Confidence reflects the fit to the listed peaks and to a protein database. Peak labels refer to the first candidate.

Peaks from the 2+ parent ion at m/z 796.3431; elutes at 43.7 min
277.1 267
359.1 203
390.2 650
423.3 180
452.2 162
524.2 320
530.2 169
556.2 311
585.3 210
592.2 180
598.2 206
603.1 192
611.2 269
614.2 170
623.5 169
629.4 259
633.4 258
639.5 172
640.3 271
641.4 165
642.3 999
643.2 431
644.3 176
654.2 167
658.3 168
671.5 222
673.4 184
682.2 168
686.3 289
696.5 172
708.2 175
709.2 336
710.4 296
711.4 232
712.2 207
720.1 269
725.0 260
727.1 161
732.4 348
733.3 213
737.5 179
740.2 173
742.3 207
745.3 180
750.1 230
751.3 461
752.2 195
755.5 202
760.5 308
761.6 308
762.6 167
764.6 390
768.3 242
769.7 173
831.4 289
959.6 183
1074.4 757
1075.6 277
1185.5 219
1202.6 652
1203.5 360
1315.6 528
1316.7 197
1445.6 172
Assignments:
- 423.3: y3
- 524.2: y4
- 831.4: y6
- 1074.4: y8
- 1202.6: y9
- 1315.6: y10
- 658.3: y10^2
- 277.1: b2
- 390.2: b3
- 633.4: b5
- 1445.6: b11
- 1185.5: y9-NH3
- 1203.5: y9 iso1
- 1316.7: y10 iso1
Candidate sequences:
#1 M[+15.9949]EIQDQC[+57.0215]FTFEK, firm, 99%
PTMs: oxidation on M1 and carbamidomethylation on C7
Chemical formula: C68H102N16O24S2

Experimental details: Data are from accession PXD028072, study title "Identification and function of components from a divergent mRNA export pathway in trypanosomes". Material from Trypanosoma cruzi Dm28c was analysed. Sample conditions: strain: Dm28c; genotype: wild type. Digested with trypsin. MS/MS acquired on LTQ Orbitrap XL ETD. Fragment tolerance: 0.5 m/z.